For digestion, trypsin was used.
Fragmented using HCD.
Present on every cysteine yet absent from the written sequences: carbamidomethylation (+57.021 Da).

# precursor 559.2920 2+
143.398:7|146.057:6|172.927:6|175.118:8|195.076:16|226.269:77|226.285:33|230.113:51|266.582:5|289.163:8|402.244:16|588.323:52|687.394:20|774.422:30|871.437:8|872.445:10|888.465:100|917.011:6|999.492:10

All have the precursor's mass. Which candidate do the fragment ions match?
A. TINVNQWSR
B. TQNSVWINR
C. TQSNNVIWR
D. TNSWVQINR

B, namely TQNSVWINR. For the b and y ions, the match counts are 1 for A, 8 for B, 4 for C and 3 for D.

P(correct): 99%
Fragment annotation: 175.118 = y1 | 289.163 = y2 | 402.244 = y3 | 588.323 = y4 | 687.394 = y5 | 774.422 = y6 | 888.465 = y7 | 230.113 = b2 | 871.437 = y7-NH3 | 999.492 = y8-NH3